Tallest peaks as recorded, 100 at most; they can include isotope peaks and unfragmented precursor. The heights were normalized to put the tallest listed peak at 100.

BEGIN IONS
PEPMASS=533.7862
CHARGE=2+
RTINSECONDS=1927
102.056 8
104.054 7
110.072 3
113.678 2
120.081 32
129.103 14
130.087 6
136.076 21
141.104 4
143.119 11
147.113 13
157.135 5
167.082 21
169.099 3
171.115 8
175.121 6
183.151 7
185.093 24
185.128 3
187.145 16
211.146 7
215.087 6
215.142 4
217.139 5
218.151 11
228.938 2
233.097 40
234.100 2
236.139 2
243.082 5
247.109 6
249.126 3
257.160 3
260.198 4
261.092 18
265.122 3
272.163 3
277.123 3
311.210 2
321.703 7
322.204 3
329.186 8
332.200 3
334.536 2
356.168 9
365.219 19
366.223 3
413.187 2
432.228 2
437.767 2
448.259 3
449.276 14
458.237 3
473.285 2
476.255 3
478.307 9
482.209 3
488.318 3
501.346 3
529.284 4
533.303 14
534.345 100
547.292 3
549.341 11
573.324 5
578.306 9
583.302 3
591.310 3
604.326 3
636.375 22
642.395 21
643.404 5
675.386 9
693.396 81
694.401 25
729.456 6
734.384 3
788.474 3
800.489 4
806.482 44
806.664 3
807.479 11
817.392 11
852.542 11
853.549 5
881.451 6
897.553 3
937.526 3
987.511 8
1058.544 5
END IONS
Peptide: EMLGSALFAK
Confidence: almost certain
Formula: C48H79N11O14S; Intensity explained: 50%; Backbone bonds with an ion: 9 of 9; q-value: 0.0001
Identified fragments: 147.113 -> y1, 218.151 -> y2, 365.219 -> y3, 478.307 -> y4, 549.341 -> y5, 636.375 -> y6, 693.396 -> y7, 806.482 -> y8, 937.526 -> y9, 261.092 -> b2, 129.103 -> y1-H2O, 130.087 -> y1-NH3, 675.386 -> y7-H2O, 788.474 -> y8-H2O, 243.082 -> b2-H2O, 356.168 -> b3-H2O, 413.187 -> b4-H2O, 102.056 -> a1, 233.097 -> a2, 143.119 -> internal LG-CO, 157.135 -> internal AL-CO, 171.115 -> internal LG, 185.128 -> internal AL, 272.163 -> internal SAL, 329.186 -> internal LGSA, 332.200 -> internal ALF, 104.054 -> imm. M, 120.081 -> imm. F, 234.100 -> a2 iso1, 366.223 -> y3 iso1, 694.401 -> y7 iso1, 807.479 -> y8 iso1

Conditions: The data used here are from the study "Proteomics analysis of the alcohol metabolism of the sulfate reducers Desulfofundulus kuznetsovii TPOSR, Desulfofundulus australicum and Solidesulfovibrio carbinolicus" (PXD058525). Experimental condition: material: cells; genotype: wild type; treatment: electron donor: methanol; dose: 20 mM; medium: sulfate basal medium with cobalt and vitamin B12; time: mid-exponential phase. The sample was digested using trypsin. Fragmentation was carried out by HCD, with Orbitrap Exploris 480 as the instrument.